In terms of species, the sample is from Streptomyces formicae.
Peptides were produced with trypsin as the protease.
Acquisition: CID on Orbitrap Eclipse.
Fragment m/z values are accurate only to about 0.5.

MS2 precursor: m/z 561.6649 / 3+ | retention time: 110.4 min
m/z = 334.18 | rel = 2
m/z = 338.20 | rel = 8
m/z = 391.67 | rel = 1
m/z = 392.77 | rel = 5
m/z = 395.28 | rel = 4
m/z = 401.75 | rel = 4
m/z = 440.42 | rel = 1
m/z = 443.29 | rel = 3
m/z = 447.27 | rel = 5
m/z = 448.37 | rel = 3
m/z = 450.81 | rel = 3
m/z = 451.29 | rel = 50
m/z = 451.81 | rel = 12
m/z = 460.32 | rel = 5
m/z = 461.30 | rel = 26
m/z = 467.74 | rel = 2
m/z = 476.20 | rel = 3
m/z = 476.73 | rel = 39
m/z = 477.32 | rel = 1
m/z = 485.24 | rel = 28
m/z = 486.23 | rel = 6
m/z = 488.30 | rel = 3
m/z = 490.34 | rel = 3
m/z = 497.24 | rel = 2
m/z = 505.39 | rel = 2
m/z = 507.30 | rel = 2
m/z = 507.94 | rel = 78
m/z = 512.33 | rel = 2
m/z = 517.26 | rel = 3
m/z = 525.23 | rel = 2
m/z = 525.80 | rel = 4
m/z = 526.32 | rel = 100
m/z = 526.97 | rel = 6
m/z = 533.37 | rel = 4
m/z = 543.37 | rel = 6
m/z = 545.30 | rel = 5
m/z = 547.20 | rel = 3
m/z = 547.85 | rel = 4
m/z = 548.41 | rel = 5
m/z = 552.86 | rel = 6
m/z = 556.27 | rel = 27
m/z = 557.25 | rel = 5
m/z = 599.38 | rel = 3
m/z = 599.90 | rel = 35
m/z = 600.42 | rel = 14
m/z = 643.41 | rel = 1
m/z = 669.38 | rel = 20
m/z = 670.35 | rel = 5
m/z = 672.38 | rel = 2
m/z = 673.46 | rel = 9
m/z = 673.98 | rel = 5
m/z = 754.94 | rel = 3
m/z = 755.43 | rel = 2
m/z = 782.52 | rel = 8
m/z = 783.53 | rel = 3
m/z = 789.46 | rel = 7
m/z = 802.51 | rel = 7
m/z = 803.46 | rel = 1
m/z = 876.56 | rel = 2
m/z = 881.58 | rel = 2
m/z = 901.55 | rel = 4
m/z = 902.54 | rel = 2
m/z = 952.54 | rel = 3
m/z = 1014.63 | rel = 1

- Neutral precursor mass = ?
  1681.973 Da, calculated as (m/z − 1.00728) × 3.

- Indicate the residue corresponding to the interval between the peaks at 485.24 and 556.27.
  Taking the difference yields 71.03, in agreement with alanine (A), residue mass 71.04.

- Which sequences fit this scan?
  (+304.21)-GPLTEVLLAFYR [near certain, 99%]

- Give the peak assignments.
  338.20: y2
485.24: y3
556.27: y4
669.38: y5
782.52: y6
881.58: y7
673.46: b4
802.51: b5
901.55: b6
451.29: b6^2
1014.63: b7
507.94: b7^2
599.90: b9^2
754.94: b11^2
486.23: y3 isotope
557.25: y4 isotope
670.35: y5 isotope
783.53: y6 isotope
803.46: b5 isotope
902.54: b6 isotope